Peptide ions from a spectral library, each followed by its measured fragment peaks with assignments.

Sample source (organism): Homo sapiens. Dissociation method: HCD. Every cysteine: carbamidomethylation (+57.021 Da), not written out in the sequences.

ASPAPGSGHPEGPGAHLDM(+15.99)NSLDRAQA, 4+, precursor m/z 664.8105
102.055 41 imm E
110.072 242 imm H
113.071 53
120.081 124
129.102 56
130.087 31
131.082 219 a2
136.075 110
141.102 620
143.117 35
147.113 46
159.076 196 b2
169.097 486
185.093 48
186.124 29
201.124 48
204.134 47
227.102 33
228.134 318 a3
238.119 114 b3-H2O
256.129 106 b3
299.134 29 int. PGSG
304.571 32
327.202 55
356.686 29
362.203 34
372.224 42
392.545 28
408.199 150
436.193 370 int. PGSGH
445.248 37 y4
446.258 57
457.222 35
465.722 37
479.726 183
505.746 188
507.234 34
516.268 29
524.227 31
527.248 54
541.243 201
547.742 47
564.777 37
575.298 38
579.016 44
579.761 39
583.271 190
583.517 321
583.774 197
597.788 46
598.277 36
625.288 122 b8
625.549 85
632.291 50 y18³⁺
632.626 184
649.778 50
653.977 169
655.297 131
660.302 53 parent-H2O⁴⁺
661.823 37
673.365 45 y6
688.807 91
726.328 54
739.339 39
745.000 63 y22³⁺
745.333 111 y22³⁺ iso1
747.663 117
750.686 40
756.020 172
756.357 406
760.387 53 y7
762.346 186 b9
771.357 57
771.681 176
777.359 999 y23³⁺
801.037 233 y24³⁺
807.393 43
818.913 350
826.375 130 y16-NH3²⁺
833.381 60 y25³⁺
833.722 201
834.891 183 y16²⁺
839.386 176
839.962 36
874.425 123 y8
884.377 42
913.428 201
915.937 145 y18-CH4SO²⁺
939.425 105 y18-NH3²⁺
944.419 111
947.937 364 y18²⁺
958.440 36
1002.449 194
1021.471 108 y9
1044.978 38 y20²⁺
1070.340 54
1101.516 46
1136.486 113 y10
1138.498 39
1186.578 44
P(correct): 0.99

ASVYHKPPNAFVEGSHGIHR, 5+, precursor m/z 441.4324
110.073 642 imm H
113.073 85
120.082 991 imm F
129.104 167
131.083 141 a2
136.077 461 imm Y
158.095 30 y1-NH3
159.079 149 b2
159.115 502 int. SV-CO
159.127 31
166.063 43
175.121 519 y1
187.110 138 int. SV
191.120 170 int. AF-CO
197.106 28 int. SH-CO
201.127 152 int. VE-CO
212.105 35 int. PN
219.116 38 int. AF
219.152 125 int. FV-CO
225.101 30 int. SH
229.120 39 int. VE
235.147 83
240.138 153 b3-H2O
246.102 37
247.145 27 int. FV
248.153 29
258.148 49 b3
266.164 141 int. HK
273.137 89 int. YH-CO
282.123 43 int. GSH
283.146 36 int. PNA
284.106 83
295.154 29 y2-NH3
301.133 318 int. YH
309.159 50 int. PPN
310.179 206 y5²⁺
312.182 287 y2
353.696 30 y6²⁺
365.161 90
380.198 118 y10³⁺
382.206 294 y7²⁺
393.155 98
397.224 39
425.265 218 y3
429.229 103 int. YHK
437.723 388 y8-H2O²⁺
446.729 289 y8²⁺
448.258 27
450.180 41
462.744 28
476.248 36
482.229 43
482.291 999 y4
484.271 35
487.249 36
489.252 28 b9-NH3²⁺
491.263 29
496.262 268 y9²⁺
497.761 46 b9²⁺
511.276 29
513.788 31
514.288 34
519.285 103
524.328 43
527.271 27 int. PPNAF
533.285 128 b10²⁺
533.789 165 b10²⁺ iso1
535.274 33
548.789 89
557.295 81
558.283 88
563.268 38
569.799 85 y10²⁺
574.333 48
581.283 78
584.310 31
592.820 87
598.811 48
600.320 27
606.816 80 b11²⁺
607.827 35
619.353 187 y5
634.326 32
664.316 111
673.411 39
694.349 33
700.334 38
700.456 48
706.387 29 y6
707.389 32
710.869 40 y13²⁺
718.339 34
759.392 259 y14²⁺
763.405 317 y7
792.402 35
809.437 31
823.939 34
874.440 46 y8-H2O
892.451 208 y8
991.514 45 y9
P(correct): 0.99

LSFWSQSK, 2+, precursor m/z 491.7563
110.072 141
120.082 836 imm F
125.108 31
127.087 37
129.067 26
129.103 160 y1-H2O
130.066 35
130.087 96 y1-NH3
132.081 23
136.076 47
141.103 106
147.113 132 y1
155.118 47
157.135 21
159.092 220 imm W
169.098 153
173.129 443 a2
175.087 84
175.120 94
183.113 31 b2-H2O
183.150 295
186.088 22
186.125 463
187.087 34
201.124 377 b2
207.114 111 int. SF-CO
211.145 337
214.120 162
216.099 48 int. SQ
216.135 29 y2-H2O
227.103 117
229.120 25
234.146 180 y2
235.109 22 int. SF
239.115 99
242.150 39
244.165 21
245.078 52
251.150 130
260.198 93
268.168 30
273.074 30
274.119 24 int. WS
279.047 38
289.033 26
303.130 30 int. SQS
306.161 112 int. FW-CO
307.041 86
309.041 23
310.112 32
310.211 29
326.175 27
330.181 110 b3-H2O
334.155 196 int. FW
343.162 52
344.196 49 y3-H2O
345.177 51 y3-NH3
347.232 35
352.199 110
354.726 47
362.204 136 y3
374.123 28
384.169 37 int. WSQ-H2O
389.110 25
391.697 116 y6²⁺
396.189 24
397.257 97
402.120 33
402.179 29 int. WSQ
402.979 24
410.247 39
421.187 83 int. SFW
421.257 26
422.258 28
431.232 27
449.238 965 y4
498.305 161
562.336 95
580.332 39
601.351 44
612.395 51
617.308 51 y5-H2O
618.293 48 y5-NH3
633.236 32
635.318 996 y5
638.437 27
642.377 25
672.397 335
690.424 35
708.446 493
709.447 494
765.889 25
771.465 165
782.387 865 y6
819.483 74
820.482 105
851.410 153 y7-H2O
869.418 999 y7
879.402 101
884.546 29
P(correct): 0.99

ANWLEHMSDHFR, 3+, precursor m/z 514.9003
110.071 298 imm H
120.081 165 imm F
129.102 135
130.065 147
132.081 44
136.076 151
141.065 283
147.112 33
152.034 26
158.092 90 a2
159.091 654 imm W
169.060 326 b2-NH3
169.132 43
170.060 103
175.118 200 y1
186.087 319 b2
187.088 28
187.144 29
193.108 38
197.128 79
198.128 48
215.139 36
221.103 93
230.126 80 y3²⁺
249.098 195 int. EH-H2O
255.149 92
256.107 40
267.108 169 int. EH
269.105 36 int. HM
272.174 235 int. WL-CO
273.134 107 int. NW-CO
280.165 36
284.102 104
298.176 29
300.168 31 int. WL
301.127 50 int. NW
311.170 36
322.186 171 y2
327.143 34
340.707 105
348.203 34
353.665 30
355.138 154 b3-NH3
372.166 90 b3
380.191 95 int. LEH
396.676 44 y6²⁺
397.185 26
398.148 50 int. EHM
414.214 38 int. NWL
437.181 38
440.227 104
447.273 40
447.531 264
454.972 117
455.189 42
456.199 38 y7-H2O²⁺
459.244 721 y3
463.973 122
464.956 999
465.204 700 y7²⁺
465.266 36
465.951 154
470.267 41
471.164 48 int. HMSD
473.871 35
474.950 37
479.872 92
480.538 33
498.212 35
503.219 80
509.225 218 parent-NH3³⁺
520.721 566 y8-H2O²⁺
529.725 353 y8²⁺
536.939 26
546.752 32
548.784 28
569.256 31
574.270 86 y4
586.267 634 y9²⁺
661.302 678 y5
670.792 207 y10-NH3²⁺
679.305 577 y10²⁺
680.407 303
698.302 27
716.339 42
727.813 101 y11-NH3²⁺
734.341 77
736.330 109 y11²⁺
736.833 113 y11²⁺ iso1
737.323 28
741.811 41
752.368 33
792.342 751 y6
841.490 31
894.539 49
899.373 42
929.399 395 y7
1041.429 36
1058.442 252 y8
1171.519 44 y9
P(correct): 0.99